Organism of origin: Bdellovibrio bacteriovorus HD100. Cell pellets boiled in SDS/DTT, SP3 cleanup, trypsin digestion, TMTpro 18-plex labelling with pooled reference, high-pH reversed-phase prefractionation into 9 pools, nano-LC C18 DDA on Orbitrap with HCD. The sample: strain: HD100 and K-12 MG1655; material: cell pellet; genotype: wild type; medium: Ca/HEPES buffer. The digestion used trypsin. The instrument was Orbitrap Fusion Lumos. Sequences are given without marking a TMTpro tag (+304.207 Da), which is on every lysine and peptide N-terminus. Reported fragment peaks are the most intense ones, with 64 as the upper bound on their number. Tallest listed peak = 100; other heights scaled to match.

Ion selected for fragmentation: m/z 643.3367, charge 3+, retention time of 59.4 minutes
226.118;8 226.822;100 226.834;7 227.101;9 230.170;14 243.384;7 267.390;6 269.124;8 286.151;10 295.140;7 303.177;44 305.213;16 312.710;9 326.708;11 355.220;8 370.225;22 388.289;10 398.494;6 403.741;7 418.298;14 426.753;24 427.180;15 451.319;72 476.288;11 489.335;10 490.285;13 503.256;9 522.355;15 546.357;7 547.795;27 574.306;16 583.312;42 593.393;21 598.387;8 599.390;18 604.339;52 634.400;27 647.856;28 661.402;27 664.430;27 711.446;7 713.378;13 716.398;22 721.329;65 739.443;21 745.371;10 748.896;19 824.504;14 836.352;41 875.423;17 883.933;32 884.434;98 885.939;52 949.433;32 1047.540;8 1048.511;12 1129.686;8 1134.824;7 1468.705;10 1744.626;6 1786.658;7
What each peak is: 286.151 y2-NH3, 303.177 y2, 305.213 whole tag, 490.285 b6²⁺, 503.256 y4, 604.339 b8²⁺, 647.856 b9²⁺, 713.378 b10²⁺, 716.398 b4-NH3, 721.329 y6, 748.896 b11²⁺, 836.352 y7, 949.433 y8, 1048.511 y9
Candidate sequences:
#1 RTGNFVIDSMAEQR (prob. 99%)
Mods: only the fixed ones | Mass error: -1.2 ppm | Matched intensity: 29% | Bond coverage: 8 of 13 | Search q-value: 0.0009 | Taxon: Bdellovibrio bacteriovorus | Order not fixed by the main ion series: R1-F5, Q13-R14